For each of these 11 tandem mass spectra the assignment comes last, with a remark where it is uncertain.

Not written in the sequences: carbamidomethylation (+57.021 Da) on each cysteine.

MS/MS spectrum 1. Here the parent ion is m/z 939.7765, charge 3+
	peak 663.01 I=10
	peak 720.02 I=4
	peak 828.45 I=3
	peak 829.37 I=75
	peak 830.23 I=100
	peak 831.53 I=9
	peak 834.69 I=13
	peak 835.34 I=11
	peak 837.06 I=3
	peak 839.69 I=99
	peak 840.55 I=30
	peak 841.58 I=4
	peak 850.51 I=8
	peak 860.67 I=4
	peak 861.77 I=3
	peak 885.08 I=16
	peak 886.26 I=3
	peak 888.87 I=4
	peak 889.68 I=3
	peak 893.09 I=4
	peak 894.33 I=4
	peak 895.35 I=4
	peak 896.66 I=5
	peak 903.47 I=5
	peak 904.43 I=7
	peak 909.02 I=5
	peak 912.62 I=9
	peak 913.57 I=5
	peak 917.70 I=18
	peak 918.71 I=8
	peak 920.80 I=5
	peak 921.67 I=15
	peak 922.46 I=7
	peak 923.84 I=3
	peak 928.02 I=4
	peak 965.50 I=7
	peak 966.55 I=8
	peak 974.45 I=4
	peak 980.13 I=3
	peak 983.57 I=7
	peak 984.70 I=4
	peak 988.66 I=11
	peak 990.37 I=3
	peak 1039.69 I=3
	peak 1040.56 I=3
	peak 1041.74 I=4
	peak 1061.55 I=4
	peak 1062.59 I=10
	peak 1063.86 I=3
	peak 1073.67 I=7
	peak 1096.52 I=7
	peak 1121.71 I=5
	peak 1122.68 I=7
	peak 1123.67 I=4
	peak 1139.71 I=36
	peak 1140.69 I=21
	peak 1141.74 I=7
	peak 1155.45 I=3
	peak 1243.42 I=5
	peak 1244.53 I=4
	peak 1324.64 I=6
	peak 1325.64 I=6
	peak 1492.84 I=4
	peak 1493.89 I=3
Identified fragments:
ion	m/z
y12²⁺	663.01
y16²⁺	839.69
y8	850.51
b10	912.62
b10 iso1	913.57
y18²⁺ or b20-H2O²⁺	917.70
y9	965.50
b11-NH3	966.55
b11	983.57
b11 iso1	984.70
y20²⁺	988.66
y22²⁺	1073.67
y10	1096.52
b13-H2O	1121.71
b13-NH3	1122.68
b13-NH3 iso1	1123.67
b13	1139.71
b13 iso1	1140.69
y12	1324.64
b17	1492.84
b17 iso1	1493.89
Best hit: ANLGDLSGLAAGVPAANPMMDGQEFNGAK selected as M+1
Reliability: good, 90%
Other contenders: n/a
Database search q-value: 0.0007

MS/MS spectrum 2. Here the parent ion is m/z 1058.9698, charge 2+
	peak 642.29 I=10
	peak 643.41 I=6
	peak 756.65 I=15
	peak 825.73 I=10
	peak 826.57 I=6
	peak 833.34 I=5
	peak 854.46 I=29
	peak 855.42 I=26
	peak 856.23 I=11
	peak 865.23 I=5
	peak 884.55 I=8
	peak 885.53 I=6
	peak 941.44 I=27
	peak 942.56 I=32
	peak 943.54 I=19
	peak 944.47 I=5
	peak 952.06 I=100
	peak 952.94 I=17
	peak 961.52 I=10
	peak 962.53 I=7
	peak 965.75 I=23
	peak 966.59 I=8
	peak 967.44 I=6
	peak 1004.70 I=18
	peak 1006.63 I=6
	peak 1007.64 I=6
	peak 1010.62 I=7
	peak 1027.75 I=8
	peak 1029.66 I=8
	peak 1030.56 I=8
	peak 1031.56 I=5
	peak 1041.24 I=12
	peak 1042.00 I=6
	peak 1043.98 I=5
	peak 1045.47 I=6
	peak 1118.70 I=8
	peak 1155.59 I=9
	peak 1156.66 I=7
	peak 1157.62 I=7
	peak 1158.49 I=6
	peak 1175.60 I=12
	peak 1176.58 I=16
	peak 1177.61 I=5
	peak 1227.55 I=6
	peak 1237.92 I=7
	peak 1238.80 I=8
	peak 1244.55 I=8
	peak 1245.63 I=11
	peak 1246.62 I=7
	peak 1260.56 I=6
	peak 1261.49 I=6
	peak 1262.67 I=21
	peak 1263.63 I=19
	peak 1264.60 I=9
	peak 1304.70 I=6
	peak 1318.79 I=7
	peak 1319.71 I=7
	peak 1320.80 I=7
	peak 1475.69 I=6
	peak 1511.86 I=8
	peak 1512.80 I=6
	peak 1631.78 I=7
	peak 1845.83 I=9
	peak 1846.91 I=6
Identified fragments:
ion	m/z
y6 or a6	642.29
y8	854.46
y9	941.44
y17-H2O²⁺	942.56
b8	961.52
b8 iso1	962.53
b9-NH3	1045.47
y11	1155.59
y11 iso1	1156.66
b10-H2O	1157.62
b10	1175.60
b11-H2O	1244.55
b11-NH3	1245.63
b11-NH3 iso1	1246.62
b11	1262.67
b11 iso1	1263.63
y12	1318.79
y12 iso1	1319.71
Best hit: DVPDDQQYTLSPDGPTDPR selected as M+1
Reliability: fair, 70%
Other contenders: DVPDDQ(+0.98)QYTLSPDGPTDPR (speculative, 10%); DVPDDQQ(+0.98)YTLSPDGPTDPR (speculative, 10%)
The 1 Da shift has two readings: isotope or deamidation.

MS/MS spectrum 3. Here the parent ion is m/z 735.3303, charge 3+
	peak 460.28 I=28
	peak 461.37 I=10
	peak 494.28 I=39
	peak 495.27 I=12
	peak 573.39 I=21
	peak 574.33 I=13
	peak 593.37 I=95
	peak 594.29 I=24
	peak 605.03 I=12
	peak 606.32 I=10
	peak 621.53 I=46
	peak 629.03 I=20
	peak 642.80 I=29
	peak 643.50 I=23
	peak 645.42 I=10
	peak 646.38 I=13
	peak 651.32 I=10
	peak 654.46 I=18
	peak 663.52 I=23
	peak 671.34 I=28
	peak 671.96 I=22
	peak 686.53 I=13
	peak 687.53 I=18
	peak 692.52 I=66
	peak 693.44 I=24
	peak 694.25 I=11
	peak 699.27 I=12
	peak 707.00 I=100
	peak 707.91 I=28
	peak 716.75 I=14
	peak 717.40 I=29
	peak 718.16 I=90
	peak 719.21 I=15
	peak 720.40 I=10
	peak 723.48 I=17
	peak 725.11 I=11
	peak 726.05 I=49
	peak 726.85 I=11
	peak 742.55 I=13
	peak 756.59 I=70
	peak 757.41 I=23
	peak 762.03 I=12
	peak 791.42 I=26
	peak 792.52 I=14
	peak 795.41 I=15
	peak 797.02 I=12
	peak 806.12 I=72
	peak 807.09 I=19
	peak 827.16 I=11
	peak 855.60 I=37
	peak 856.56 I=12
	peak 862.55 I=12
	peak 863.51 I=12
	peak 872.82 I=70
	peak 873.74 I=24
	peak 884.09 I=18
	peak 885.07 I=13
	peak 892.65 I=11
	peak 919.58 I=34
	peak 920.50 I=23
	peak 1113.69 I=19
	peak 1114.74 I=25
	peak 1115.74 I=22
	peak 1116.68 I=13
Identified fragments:
ion	m/z
y4	494.28
y4 iso1	495.27
y5	593.37
y5 iso1	594.29
b11²⁺	642.80
b12²⁺	671.34
y6	692.52
b13²⁺	707.00
b14²⁺	756.59
y14²⁺	762.03
y7	791.42
y7 iso1	792.52
b15²⁺	806.12
b16²⁺	855.60
y8	862.55
b17²⁺	884.09
y9	919.58
y9 iso1	920.50
Best hit: SGEFMEHDHDVGAVVVGFDR selected as M+1
Reliability: good, 90%
Other contenders: n/a
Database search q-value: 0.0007

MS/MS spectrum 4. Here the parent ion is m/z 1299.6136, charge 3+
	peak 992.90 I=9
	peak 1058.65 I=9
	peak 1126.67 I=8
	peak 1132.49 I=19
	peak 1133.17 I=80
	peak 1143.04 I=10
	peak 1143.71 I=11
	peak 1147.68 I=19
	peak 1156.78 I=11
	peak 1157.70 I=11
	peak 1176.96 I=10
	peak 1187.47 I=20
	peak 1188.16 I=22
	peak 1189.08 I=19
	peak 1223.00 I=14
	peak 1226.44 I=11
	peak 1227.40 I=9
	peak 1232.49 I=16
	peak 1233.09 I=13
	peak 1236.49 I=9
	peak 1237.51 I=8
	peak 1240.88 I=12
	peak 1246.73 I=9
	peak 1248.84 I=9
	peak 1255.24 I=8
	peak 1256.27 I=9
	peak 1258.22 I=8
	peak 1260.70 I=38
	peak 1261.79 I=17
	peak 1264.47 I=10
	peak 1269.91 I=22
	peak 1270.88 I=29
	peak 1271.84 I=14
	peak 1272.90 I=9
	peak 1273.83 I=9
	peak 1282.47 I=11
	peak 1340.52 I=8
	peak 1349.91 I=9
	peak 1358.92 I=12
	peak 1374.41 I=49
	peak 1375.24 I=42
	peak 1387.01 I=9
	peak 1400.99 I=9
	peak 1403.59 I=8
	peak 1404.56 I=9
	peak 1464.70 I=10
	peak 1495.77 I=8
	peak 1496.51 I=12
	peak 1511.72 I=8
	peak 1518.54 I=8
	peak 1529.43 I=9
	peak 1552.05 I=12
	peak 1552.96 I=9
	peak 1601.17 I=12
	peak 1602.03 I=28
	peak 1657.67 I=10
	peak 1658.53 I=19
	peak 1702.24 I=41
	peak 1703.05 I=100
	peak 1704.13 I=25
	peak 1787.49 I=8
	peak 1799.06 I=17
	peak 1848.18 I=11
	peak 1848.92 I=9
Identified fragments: none made
Best hit: unassigned

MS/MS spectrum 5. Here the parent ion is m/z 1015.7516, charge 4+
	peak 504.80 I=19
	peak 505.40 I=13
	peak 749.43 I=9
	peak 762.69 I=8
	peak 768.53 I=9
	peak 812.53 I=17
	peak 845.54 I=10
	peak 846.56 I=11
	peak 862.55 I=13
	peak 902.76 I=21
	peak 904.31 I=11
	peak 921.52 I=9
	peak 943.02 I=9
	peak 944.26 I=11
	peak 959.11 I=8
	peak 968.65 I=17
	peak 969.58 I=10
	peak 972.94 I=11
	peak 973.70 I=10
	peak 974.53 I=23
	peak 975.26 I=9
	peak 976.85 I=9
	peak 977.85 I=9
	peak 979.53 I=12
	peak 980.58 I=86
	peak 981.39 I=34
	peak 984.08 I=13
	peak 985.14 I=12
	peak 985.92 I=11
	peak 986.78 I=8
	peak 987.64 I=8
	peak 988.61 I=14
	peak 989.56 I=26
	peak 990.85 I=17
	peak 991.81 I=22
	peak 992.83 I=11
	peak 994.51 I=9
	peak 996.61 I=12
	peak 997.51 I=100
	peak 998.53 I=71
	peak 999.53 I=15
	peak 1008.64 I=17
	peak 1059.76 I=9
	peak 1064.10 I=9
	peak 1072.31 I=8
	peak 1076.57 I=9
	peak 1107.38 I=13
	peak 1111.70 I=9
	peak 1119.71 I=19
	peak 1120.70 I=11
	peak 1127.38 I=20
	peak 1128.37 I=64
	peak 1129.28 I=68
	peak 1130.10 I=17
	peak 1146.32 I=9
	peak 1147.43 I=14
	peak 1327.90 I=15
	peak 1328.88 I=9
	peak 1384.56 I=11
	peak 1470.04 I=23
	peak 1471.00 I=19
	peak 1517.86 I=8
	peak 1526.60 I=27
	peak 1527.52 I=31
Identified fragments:
ion	m/z
y8²⁺	504.80
y6	812.53
y16²⁺	902.76
y17²⁺	980.58
y8	1008.64
b19-H2O²⁺	1119.71
b19²⁺	1128.37
b23²⁺	1327.90
b24²⁺	1384.56
b26²⁺	1470.04
b27²⁺	1526.60
Best hit: QCAQGTPSPCIFEYIYLARPDSVLNGIPVYNFQLK selected as M+1
Reliability: tentative, 40%
Other contenders: Q(+0.98)CAQGTPSPCIFEYIYLARPDSVLNGIPVYNFQLK (speculative, 20%); QCAQ(+0.98)GTPSPCIFEYIYLARPDSVLNGIPVYNFQLK (speculative, 5%); anything else (speculative, 35%)

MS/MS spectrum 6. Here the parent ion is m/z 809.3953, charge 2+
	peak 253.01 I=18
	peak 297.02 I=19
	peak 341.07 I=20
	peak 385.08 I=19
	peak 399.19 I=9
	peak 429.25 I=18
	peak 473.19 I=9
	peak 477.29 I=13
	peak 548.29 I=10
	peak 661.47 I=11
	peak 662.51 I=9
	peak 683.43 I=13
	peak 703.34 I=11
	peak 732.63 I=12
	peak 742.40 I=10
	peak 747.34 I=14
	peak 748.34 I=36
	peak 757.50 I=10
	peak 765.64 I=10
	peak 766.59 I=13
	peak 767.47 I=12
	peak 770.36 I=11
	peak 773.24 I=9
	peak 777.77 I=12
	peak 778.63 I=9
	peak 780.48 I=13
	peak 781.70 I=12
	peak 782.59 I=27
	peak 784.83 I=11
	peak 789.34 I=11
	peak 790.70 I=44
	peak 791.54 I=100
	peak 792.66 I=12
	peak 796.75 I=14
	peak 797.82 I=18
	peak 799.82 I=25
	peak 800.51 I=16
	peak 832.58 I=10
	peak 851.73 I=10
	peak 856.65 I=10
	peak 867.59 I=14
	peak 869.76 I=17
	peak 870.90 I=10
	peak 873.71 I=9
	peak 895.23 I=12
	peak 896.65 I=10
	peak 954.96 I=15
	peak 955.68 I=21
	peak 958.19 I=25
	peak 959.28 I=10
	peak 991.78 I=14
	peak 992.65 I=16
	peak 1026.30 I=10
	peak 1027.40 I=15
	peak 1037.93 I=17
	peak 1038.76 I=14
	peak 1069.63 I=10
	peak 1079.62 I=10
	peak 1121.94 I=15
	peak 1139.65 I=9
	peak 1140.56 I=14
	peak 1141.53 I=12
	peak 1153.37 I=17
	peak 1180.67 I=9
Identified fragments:
ion	m/z
y4	477.29
y5	548.29
y6	661.47
y7	732.63
y15²⁺	773.24
precursor-H2O²⁺	799.82
b10	955.68
y10	991.78
b12	1139.65
Best hit: AFAFTSGMAALAAVCK selected as M+2
Reliability: tentative, 40%
Other contenders: anything else (tentative, 60%)

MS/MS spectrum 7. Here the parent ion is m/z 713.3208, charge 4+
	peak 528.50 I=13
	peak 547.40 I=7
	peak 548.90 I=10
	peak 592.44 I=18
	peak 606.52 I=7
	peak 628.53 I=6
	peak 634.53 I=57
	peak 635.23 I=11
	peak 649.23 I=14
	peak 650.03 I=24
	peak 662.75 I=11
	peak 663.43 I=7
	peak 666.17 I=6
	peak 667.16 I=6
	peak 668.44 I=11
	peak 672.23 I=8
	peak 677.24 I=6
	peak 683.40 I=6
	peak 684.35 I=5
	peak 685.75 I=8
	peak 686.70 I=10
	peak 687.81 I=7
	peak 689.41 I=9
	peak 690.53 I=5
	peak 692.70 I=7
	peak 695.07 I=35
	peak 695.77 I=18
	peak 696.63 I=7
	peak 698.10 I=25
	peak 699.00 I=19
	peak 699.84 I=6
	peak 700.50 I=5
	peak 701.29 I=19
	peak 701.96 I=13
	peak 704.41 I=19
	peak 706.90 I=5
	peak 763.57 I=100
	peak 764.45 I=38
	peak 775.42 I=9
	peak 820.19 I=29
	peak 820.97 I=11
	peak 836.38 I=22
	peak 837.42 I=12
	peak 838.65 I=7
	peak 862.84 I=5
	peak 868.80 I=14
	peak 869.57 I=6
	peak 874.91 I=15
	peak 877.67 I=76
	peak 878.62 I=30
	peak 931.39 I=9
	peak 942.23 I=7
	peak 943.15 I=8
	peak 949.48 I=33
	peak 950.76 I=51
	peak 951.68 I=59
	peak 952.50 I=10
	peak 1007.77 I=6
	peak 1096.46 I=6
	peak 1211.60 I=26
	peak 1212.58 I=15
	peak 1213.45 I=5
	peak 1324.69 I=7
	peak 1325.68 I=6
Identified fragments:
ion	m/z
y8²⁺	528.50
b5 or y10²⁺	592.44
y16³⁺	634.53
b6-H2O	689.41
b6-H2O iso1	690.53
y12-H2O²⁺	698.10
y12²⁺	706.90
y13²⁺	763.57
y14²⁺	820.19
b7	836.38
b7 iso1	837.42
y15²⁺	877.67
b8-H2O	931.39
b8	949.48
y16²⁺	950.76
y17²⁺	1007.77
b9	1096.46
b10	1211.60
b10 iso1	1212.58
b11	1324.69
b11 iso1	1325.68
Best hit: VEEYADEIFDLLDNGAHMYFCGLK selected as M+1
Reliability: good, 85%
Other contenders: VEEYADEIFDLLDN(+0.98)GAHMYFCGLK (speculative, 5%)
The 1 Da shift has two readings: isotope or deamidation.
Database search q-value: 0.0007

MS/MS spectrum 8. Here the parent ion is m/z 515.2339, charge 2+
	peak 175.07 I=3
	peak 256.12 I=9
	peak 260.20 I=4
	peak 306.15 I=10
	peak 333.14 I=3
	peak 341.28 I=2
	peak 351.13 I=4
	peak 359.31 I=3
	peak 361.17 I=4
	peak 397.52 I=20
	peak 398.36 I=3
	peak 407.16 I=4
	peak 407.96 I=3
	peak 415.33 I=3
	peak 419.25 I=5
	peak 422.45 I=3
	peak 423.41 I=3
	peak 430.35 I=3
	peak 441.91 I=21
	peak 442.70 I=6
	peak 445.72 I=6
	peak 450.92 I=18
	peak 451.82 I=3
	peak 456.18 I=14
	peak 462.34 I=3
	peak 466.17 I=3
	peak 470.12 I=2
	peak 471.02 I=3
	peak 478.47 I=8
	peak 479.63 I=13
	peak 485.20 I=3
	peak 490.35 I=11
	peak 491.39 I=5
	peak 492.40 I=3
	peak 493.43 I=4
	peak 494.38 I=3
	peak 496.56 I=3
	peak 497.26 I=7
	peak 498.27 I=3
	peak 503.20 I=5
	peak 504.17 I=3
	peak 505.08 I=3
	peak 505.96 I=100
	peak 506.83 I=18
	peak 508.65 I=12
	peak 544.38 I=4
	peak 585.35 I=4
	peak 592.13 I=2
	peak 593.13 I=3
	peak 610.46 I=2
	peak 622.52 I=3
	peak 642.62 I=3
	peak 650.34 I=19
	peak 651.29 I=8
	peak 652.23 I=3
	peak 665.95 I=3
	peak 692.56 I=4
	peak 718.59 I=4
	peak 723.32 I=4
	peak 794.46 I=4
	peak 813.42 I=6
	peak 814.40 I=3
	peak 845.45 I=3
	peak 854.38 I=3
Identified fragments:
ion	m/z
y1	175.07
y2	306.15
b4-H2O	361.17
y3	419.25
y7-H2O²⁺	441.91
y7²⁺	450.92
y8²⁺	479.63
y4	490.35
precursor-H2O²⁺	505.96
y5	650.34
y5 iso1	651.29
b7	723.32
y6	813.42
y6 iso1	814.40
b8	854.38
Best hit: AGSYCALMR selected as M+1
Reliability: firm, 99%
Other contenders: n/a
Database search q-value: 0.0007

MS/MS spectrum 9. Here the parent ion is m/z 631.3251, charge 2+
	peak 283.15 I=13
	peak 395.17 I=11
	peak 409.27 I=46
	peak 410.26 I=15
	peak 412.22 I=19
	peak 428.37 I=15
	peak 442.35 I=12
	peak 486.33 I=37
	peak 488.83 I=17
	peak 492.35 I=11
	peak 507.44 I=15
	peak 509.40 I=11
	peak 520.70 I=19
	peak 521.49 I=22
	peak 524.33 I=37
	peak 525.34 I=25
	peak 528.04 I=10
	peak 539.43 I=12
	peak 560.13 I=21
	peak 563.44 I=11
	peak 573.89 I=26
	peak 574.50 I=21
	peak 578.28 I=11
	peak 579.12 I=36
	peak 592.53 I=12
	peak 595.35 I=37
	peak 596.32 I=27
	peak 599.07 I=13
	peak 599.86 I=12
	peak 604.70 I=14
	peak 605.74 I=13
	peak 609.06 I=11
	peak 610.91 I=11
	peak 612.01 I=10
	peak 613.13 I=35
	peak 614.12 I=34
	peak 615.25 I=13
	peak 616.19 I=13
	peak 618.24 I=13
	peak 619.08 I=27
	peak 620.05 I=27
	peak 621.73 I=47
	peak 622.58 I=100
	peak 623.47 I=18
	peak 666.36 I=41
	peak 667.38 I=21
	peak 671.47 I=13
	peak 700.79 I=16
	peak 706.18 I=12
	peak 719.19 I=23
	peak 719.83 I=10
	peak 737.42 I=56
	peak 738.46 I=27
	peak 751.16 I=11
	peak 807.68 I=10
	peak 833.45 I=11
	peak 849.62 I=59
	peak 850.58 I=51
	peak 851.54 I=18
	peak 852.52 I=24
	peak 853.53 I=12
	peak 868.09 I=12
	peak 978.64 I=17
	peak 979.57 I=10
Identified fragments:
ion	m/z
b4	283.15
b5-NH3	395.17
y3	409.27
y3 iso1	410.26
b5	412.22
y4	524.33
y11²⁺	574.50
y5-NH3 or b7-H2O	578.28
y5	595.35
precursor-H2O²⁺	622.58
y6	666.36
y7	737.42
y8-NH3	833.45
y9	979.57
Best hit: GGPAQ(+0.98)LAAADPHR
Reliability: fair, 80%
Other contenders: GGPAQLAAADPHR selected as M+1 (speculative, 10%)
The 1 Da shift has two readings: isotope or deamidation.

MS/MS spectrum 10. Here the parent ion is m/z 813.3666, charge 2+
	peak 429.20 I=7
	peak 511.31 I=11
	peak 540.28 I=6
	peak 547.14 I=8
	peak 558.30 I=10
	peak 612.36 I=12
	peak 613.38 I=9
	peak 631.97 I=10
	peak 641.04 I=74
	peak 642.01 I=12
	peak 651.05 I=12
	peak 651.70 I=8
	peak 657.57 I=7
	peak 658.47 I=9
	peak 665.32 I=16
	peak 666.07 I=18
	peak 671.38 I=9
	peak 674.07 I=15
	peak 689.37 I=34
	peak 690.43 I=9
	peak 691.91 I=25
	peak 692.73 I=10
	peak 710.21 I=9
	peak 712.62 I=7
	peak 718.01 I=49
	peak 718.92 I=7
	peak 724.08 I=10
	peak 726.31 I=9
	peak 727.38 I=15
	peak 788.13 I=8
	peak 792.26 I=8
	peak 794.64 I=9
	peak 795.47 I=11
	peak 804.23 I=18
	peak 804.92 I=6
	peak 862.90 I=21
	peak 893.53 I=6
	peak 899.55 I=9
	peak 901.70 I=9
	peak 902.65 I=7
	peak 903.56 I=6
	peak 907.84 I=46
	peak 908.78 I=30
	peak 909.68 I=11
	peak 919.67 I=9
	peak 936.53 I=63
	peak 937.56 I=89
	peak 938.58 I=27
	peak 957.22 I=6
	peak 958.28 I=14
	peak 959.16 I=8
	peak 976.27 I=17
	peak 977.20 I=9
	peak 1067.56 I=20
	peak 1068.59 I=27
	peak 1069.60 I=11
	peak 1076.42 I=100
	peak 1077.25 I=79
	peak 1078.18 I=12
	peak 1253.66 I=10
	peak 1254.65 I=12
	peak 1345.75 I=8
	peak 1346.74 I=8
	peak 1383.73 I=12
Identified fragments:
ion	m/z
b4	429.20
y4	511.31
b5-H2O	540.28
b5	558.30
y5	612.36
b6-H2O	671.38
b6	689.37
b6 iso1	690.43
y6	727.38
b8	899.55
y8	937.56
y8 iso1	938.58
y9	1068.59
y9 iso1	1069.60
y11	1254.65
y12	1383.73
Best hit: LEEGEMPLN(+0.98)TYSNK
Reliability: good, 85%
Other contenders: LEEGEMPLNTYSN(+0.98)K (speculative, 10%)
The site of the modification is ambiguous.
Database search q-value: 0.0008

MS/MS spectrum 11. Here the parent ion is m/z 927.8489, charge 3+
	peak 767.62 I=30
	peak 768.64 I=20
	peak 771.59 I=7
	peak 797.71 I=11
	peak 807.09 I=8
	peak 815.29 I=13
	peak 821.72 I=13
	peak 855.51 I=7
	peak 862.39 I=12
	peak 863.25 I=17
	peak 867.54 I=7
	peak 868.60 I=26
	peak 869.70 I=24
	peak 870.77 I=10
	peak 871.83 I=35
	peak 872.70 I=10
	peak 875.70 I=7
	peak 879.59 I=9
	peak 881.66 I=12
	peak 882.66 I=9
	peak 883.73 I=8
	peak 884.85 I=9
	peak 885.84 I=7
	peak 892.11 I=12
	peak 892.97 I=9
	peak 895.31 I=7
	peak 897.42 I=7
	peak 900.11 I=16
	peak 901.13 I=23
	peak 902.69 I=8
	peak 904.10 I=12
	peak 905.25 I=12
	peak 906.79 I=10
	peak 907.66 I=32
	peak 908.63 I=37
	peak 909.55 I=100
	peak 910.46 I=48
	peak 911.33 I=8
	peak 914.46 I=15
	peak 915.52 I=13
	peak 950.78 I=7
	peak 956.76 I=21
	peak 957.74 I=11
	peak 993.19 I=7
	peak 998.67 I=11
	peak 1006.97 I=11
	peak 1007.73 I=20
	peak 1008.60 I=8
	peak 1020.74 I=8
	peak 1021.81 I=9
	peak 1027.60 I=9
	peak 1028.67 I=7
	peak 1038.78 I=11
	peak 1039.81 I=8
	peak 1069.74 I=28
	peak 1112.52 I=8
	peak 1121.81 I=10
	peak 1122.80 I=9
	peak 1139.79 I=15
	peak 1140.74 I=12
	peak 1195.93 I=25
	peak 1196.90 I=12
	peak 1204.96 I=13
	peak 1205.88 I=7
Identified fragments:
ion	m/z
y7	767.62
b15²⁺	771.59
y8	868.60
b17²⁺	871.83
b8-NH3	897.42
y9-NH3	908.63
b8	914.46
b19²⁺	956.76
b20²⁺	1006.97
y10-H2O	1020.74
b9	1027.60
y10	1038.78
y10 iso1	1039.81
y11	1139.79
y11 iso1	1140.74
Best hit: KEDDIAEILSGVVDGVTLGTPIAIVVR selected as M+2
Reliability: good, 85%
Other contenders: anything else (speculative, 15%)
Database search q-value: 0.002

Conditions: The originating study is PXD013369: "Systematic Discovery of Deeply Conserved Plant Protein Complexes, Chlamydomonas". Sample from Chlamydomonas reinhardtii. Recorded for this sample: run type: fraction series; strain: UTEX 2337 (cell wall-less); material: whole cells; extract: nuclear extract (CelLytic PN kit); method: size exclusion fractionation (BioSep-SEC-s4000), Orbitrap Fusion; fraction: 34. Proteolytic enzyme: trypsin. Fragment tolerance: 0.5 m/z.